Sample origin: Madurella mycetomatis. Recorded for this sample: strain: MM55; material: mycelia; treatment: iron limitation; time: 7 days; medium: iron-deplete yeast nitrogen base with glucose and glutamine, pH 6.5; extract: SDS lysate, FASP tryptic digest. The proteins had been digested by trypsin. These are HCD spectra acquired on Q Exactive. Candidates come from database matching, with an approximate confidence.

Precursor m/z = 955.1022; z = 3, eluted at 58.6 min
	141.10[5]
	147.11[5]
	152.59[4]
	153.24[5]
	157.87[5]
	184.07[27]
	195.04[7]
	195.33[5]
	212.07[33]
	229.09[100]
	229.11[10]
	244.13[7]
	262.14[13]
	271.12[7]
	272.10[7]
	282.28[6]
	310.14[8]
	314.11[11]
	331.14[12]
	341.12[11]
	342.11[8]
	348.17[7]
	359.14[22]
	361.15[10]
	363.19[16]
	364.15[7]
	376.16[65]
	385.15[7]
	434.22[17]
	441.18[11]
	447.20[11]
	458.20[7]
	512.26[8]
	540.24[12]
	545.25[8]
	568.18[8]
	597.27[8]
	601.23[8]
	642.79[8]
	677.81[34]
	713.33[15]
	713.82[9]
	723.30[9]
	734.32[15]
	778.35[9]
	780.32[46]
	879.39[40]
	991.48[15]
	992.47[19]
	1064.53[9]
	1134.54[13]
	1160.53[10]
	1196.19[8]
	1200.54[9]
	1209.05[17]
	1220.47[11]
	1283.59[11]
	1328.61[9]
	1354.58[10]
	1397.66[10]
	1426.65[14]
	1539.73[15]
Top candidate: NNFAPPDMVGHTGVYEAAIVGC(cam)EATDK
Certainty: 99%
Next best: -
PTMs: carbamidomethylation on C22
Molecular formula: C123H187N33O42S2
Precursor mass error: -3.7 ppm
Intensity explained: 56%
Bonds covered: 14 of 26
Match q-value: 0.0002
Peak identities:
147.11 → y1
212.07 → b2-NH3
229.09 → b2
244.13 → y2-H2O
262.14 → y2
310.14 → internal-PPD
348.17 → a3
359.14 → b3-NH3
363.19 → y3
364.15 → internal-YEA
376.16 → b3
434.22 → y4
447.20 → b4
545.25 → y5-H2O
597.27 → internal-PPDMVG
723.30 → y6
780.32 → y7
879.39 → y8
992.47 → y9
1134.54 → y11
1160.53 → y22++
1200.54 → y23-NH3++
1209.05 → y23++
1426.65 → y13